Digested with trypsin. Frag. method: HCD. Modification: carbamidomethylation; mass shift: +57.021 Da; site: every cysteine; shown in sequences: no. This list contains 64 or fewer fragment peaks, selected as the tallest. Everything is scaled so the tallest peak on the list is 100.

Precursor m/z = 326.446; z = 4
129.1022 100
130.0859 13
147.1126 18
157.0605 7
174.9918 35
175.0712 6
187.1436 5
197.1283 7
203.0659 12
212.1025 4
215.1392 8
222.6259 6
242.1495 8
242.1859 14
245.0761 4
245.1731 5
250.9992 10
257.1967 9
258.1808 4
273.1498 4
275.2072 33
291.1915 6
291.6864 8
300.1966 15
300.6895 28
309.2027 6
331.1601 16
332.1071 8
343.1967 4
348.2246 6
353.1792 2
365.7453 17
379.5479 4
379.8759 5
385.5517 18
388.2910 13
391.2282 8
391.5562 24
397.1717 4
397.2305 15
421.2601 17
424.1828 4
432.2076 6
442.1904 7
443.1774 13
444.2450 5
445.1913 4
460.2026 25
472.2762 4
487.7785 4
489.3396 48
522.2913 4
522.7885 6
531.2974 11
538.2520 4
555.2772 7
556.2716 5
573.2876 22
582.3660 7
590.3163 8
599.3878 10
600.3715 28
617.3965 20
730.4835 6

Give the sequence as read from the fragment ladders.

With m/z 326.446 and charge 4+, the precursor has a neutral mass of 1301.755 Da.

y series, read from the C-terminus, starting from water plus a proton (19.018):
y1 147.1126: +128.0948 = K
y2 275.2072: +128.0946 = K
y3 388.2910: +113.0838 = L/I
y4 489.3396: +101.0486 = T
y5 617.3965: +128.0569 = Q
y6 730.4835: +113.0870 = L/I
Going from the last y ion to the whole peptide (MH+): 572.28 = an unread stretch

The b series goes from the N-terminus, and its starting value is a proton (1.007):
b2 242.1859: +241.1786 = a gap that fits K + L/I (order open)
b4 444.2450: +202.0591 = a gap that fits A + M, or D + S (order open)
b5 573.2876: +129.0426 = E

Together the steps give <241.1786><202.0591>ELQTLKK, with each open stretch written as its mass. L stands for leucine or isoleucine, which have the same mass.

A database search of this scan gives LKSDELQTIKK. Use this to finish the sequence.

241.1786 = LK (calculated 241.179)
202.0591 = SD (calculated 202.059)
Its calculated mass is 1301.755 Da, and the precursor gives 1301.755.

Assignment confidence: 0.99
Peak identities: y1-H2O (129.1022) | y1-NH3 (130.0859) | y1 (147.1126) | internal SD-CO (175.0712) | internal TI-CO (187.1436) | internal TI-H2O (197.1283) | internal SD (203.0659) | internal TI (215.1392) | b4++ (222.6259) | internal LQ (242.1495) | b2 (242.1859) | internal DE (245.0761) | y4++ (245.1731) | y2-H2O (257.1967) | y2-NH3 (258.1808) | y2 (275.2072) | y5-H2O++ (300.1966) | y5-NH3++ (300.6895) | y5++ (309.2027) | internal KSD (331.1601) | internal SDE (332.1071) | internal LQT (343.1967) | y6++ (365.7453) | y3 (388.2910) | y10+++ (397.2305) | y7-H2O++ (421.2601) | b4 (444.2450) | internal SDEL (445.1913) | internal KSDE (460.2026) | y8++ (487.7785) | y4 (489.3396) | y9-H2O++ (522.2913) | y9++ (531.2974) | b5-H2O (555.2772) | b5 (573.2876) | y5-H2O (599.3878) | y5-NH3 (600.3715) | y5 (617.3965) | y6 (730.4835)